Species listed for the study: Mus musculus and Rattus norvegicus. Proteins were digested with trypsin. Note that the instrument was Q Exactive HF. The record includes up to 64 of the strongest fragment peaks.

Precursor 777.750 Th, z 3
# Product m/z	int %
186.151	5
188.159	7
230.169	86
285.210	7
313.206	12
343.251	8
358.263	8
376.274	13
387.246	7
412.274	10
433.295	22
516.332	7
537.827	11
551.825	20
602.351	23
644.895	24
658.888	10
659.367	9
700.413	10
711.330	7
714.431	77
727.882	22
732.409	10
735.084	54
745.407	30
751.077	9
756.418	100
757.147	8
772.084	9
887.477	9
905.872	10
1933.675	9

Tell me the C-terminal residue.
The residue is lysine (K).

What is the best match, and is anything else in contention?
[+229.1629]-LK[+229.1629]SEGETIM[+15.9949]SSNM[+15.9949]GK[+229.1629] (very strong, 99%)

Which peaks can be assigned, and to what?
230.169 cleaved tag | 343.251 b(1)+ | 358.263 y(1)-H2O+ | 376.274 y(1)+ | 433.295 y(2)+ | 516.332 y(3)-CH4SO+ | 551.825 b(6)++ | 602.351 b(7)++ | 658.888 b(8)++ | 732.409 b(9)++ | 756.418 precursor-CH4SO+++ | 772.084 precursor-NH3+++

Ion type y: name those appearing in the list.
y1 and y2.